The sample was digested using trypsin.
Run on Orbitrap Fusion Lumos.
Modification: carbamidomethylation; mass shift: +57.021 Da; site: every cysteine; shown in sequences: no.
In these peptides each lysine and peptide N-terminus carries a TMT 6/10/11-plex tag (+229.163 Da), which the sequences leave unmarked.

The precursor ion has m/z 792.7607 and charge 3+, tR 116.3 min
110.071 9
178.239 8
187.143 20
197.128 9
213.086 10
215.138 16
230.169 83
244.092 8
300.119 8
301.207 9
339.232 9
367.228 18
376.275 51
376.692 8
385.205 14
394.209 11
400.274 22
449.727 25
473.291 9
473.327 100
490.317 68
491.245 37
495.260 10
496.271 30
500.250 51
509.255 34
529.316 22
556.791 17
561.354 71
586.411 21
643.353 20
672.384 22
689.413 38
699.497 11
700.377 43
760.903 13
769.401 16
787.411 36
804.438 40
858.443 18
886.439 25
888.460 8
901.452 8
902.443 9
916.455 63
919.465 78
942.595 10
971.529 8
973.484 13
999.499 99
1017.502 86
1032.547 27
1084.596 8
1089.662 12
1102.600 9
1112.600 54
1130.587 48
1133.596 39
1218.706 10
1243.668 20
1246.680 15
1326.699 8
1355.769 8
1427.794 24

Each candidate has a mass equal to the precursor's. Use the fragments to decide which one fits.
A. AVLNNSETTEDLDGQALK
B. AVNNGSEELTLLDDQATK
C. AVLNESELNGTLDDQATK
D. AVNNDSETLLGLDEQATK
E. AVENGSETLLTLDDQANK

Option: E; peptide: AVENGSETLLTLDDQANK.

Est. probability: 99%
Peak assignments:
- 187.143: int TL-CO
- 197.128: int TL-H2O
- 215.138: int TL
- 230.169: tag ion
- 244.092: int EN
- 301.207: b1
- 376.275: y1
- 394.209: y5-NH3^2
- 400.274: b2
- 473.291: y2-NH3
- 490.317: y2
- 529.316: b3
- 561.354: y3
- 643.353: b4
- 672.384: y4-NH3
- 689.413: y4
- 700.377: b5
- 769.401: b6-H2O
- 787.411: b6
- 804.438: y5
- 858.443: y14-H2O^2
- 888.460: a7
- 901.452: y6-H2O
- 902.443: y6-NH3
- 916.455: b7
- 919.465: y6
- 999.499: b8-H2O
- 1017.502: b8
- 1032.547: y7
- 1130.587: b9
- 1133.596: y8
- 1243.668: b10
- 1246.680: y9
- 1326.699: b11-H2O